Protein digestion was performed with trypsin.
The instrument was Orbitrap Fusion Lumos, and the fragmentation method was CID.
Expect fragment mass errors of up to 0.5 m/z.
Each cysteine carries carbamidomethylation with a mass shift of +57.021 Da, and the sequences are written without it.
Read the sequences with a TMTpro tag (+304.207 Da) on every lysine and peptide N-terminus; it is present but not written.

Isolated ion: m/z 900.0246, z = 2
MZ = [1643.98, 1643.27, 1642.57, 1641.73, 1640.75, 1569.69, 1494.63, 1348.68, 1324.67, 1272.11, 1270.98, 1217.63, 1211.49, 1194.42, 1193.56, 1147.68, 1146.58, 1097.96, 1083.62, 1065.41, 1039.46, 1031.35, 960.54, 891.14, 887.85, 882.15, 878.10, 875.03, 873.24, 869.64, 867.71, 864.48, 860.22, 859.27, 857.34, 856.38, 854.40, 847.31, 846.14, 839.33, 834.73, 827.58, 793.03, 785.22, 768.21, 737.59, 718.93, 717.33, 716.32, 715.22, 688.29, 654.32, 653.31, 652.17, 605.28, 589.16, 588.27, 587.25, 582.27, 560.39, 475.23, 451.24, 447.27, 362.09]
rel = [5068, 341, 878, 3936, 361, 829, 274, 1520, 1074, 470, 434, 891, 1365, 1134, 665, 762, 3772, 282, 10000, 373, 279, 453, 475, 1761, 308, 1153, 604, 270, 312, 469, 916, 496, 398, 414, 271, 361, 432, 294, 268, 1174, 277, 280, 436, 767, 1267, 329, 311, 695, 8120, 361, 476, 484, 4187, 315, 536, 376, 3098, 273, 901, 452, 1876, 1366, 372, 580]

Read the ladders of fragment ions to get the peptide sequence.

For the precursor at m/z 900.0246 in charge state 2+, the neutral mass is 1798.035 Da.

y ladder from the C-terminus, baseline water + proton = 19.018:
y1 451.24: +432.22 = K(+304.21)
y2 582.27: +131.03 = M
y3 653.31: +71.04 = A
y4 768.21: +114.90 = D
y5 839.33: +71.12 = A
y7 1083.62: +244.29 = a gap (could be D + E, or F + P, or L/I + M, or M(+15.99) + P, in either order)
y8 1211.49: +127.87 = Q
y9 1324.67: +113.18 = L/I
What is left from the last y ion to MH+: 474.37 = a gap (could be A + V, or G + L/I, after taking off the terminal +304.21, in either order)

The b series is read from the N-terminus and starts from a proton (1.007):
b1 362.09: +361.08 = G with the terminal +304.21
b2 475.23: +113.14 = L/I
b3 588.27: +113.04 = L/I
b4 716.32: +128.05 = Q
b6 960.54: +244.22 = a gap (could be D + E, or F + P, or L/I + M, or M(+15.99) + P, in either order)
b? 1146.58: +186.04 = a gap (could be W, or A + D, or E + G, or S + V, in either order)
b? 1217.63: +71.05 = A
b? 1348.68: +131.05 = M
Step from the final b ion to the whole peptide (MH+ - H2O): 432.35 = K(+304.21)

Combined: GLLQ[244.22 Da]ADAMK. These steps give only the mass of each gap. Mass does not tell L from I, so L stands for either.

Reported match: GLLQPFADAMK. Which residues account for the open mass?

PF accounts for the 244.22 gap (calc. 244.121).
Its calculated mass is 1798.031 Da, and the precursor gives 1798.035.

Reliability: 99%
Peak assignments: {"y1+": 451.24, "y2+": 582.27, "y3+": 653.31, "y4+": 768.21, "y5+": 839.33, "y7+": 1083.62, "y8+": 1211.49, "y9+": 1324.67, "b1+": 362.09, "b2+": 475.23, "b3+": 588.27, "b4+": 716.32, "b6+": 960.54, "b8+": 1146.58, "b9+": 1217.63, "b10+": 1348.68, "y7-H2O+": 1065.41, "y8-H2O+": 1193.56, "a2+": 447.27, "a3+": 560.39, "a4+": 688.29, "p-H2O++": 891.14, "b3+ 13C": 589.16, "y3+ 13C": 654.32, "b4+ 13C": 717.33, "b8+ 13C": 1147.68}